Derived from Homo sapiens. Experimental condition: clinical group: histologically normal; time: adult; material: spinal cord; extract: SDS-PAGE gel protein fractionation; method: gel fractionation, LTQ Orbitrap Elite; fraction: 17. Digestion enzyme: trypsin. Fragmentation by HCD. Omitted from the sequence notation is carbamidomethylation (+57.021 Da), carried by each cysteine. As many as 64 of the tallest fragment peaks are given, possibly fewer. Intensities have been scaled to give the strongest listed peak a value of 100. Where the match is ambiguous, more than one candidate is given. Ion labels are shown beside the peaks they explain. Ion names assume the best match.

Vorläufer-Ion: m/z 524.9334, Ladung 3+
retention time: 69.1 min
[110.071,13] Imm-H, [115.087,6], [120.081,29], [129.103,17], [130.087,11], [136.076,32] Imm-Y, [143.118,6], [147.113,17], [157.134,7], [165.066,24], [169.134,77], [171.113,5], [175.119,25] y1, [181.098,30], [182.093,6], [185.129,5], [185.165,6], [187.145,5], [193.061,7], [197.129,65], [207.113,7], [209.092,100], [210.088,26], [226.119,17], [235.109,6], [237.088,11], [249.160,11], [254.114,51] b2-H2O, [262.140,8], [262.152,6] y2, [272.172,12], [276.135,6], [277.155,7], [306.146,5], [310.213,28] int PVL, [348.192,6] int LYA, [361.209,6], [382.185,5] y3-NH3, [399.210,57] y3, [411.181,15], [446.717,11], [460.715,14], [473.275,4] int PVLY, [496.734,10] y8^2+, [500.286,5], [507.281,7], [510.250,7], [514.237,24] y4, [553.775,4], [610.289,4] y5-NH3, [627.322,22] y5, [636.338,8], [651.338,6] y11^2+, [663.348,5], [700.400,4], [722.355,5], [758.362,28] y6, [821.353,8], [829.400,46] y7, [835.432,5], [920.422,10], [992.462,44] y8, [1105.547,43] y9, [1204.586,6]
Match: [Acetyl]-QTPVLYAMLDHSR, probability 99%
Molecular formula: C69H109N19O21S | Calculated mass: 1571.7766 Da | Mass error: +1.1 ppm | Intensity explained: 41% | Neutral mass: 1571.778 Da